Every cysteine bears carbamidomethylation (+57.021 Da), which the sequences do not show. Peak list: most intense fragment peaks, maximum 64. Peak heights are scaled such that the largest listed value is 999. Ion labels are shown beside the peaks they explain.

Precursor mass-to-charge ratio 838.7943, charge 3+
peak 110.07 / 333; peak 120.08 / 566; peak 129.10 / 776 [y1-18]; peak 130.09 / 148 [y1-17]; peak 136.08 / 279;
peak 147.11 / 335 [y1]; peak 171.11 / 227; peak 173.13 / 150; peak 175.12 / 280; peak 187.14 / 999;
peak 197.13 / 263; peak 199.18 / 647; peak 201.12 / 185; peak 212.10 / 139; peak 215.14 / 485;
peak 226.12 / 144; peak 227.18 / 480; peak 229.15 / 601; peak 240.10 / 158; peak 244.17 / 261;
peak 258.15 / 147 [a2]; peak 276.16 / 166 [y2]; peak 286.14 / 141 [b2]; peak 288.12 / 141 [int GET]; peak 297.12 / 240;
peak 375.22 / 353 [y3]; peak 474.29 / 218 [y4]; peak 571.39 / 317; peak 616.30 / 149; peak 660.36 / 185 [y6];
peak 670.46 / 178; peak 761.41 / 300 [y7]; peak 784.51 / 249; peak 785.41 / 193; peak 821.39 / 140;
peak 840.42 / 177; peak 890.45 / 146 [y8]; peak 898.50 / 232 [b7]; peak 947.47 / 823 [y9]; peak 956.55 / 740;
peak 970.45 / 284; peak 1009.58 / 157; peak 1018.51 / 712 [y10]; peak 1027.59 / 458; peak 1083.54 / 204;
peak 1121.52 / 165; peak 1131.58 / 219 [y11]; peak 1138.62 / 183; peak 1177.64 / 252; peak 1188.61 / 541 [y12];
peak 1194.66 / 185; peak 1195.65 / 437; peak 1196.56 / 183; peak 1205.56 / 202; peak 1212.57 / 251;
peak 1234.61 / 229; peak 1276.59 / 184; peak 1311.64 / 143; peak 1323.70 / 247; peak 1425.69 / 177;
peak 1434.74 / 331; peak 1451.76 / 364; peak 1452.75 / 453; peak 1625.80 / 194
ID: [Acetyl]-N[Deamidated]KKEELILTTLGLAGETGEVVEK (prob. 98%)
Formula: C110H188N26O40
Mass error: +5.3 ppm
Intensity explained: 29%
Backbone bonds with an ion: 13 of 22

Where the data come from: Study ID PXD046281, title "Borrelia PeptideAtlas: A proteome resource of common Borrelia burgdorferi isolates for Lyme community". The sample analysed here came from Borreliella burgdorferi. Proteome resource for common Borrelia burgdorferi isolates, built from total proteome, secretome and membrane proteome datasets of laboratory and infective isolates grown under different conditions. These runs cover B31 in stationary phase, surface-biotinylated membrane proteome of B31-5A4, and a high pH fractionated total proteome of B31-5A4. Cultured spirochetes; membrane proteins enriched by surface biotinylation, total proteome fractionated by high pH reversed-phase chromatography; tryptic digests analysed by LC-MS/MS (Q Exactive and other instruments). Conditions of this sample: run type: fraction series; strain: B31-5A4; extract: total proteome, high pH reversed-phase fractionation; fraction: fraction 3.